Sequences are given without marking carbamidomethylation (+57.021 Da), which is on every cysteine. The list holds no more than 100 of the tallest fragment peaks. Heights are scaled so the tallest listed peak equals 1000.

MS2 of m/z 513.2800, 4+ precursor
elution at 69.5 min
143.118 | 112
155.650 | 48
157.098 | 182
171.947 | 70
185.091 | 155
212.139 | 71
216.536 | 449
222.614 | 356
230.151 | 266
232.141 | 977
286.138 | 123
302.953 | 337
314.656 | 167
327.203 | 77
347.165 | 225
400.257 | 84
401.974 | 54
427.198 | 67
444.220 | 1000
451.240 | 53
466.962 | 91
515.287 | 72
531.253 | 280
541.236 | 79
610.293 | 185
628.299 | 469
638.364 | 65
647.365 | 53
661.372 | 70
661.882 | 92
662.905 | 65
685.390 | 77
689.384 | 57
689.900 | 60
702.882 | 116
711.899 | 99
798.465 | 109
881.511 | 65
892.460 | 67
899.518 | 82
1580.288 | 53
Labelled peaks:
- y2, 232.141
- y3, 347.165
- y4, 444.220
- y4²⁺, 222.614
- y5, 531.253
- y6, 628.299
- y6²⁺, 314.656
- b2, 230.151
- b4, 400.257
- b7, 685.390
- b8, 798.465
- b9, 899.518
- b12²⁺, 661.372
- b13²⁺, 711.899
- y4-NH3, 427.198
- y6-H2O, 610.293
- b2-H2O, 212.139
- b9-H2O, 881.511
- int PS-CO, 157.098
- int PS, 185.091
- int IDG, 286.138
Top candidate: TKGLIDGLTKFFTPSPDGR - 99%
Neutral mass: 2049.091 Da
Order not fixed by the main ion series: T1-K2, G3-L4, I5-G7, K10-F12, G18-R19

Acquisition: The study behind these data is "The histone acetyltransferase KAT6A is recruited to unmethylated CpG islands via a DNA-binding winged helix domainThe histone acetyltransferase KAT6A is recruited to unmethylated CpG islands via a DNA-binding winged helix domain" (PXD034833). Biological source: Homo sapiens. Sample conditions: strain: HEK293; material: cells; extract: FLAG immunoprecipitation. Protein cleavage by trypsin. Mass spectrometer Q Exactive HF, fragmentation HCD.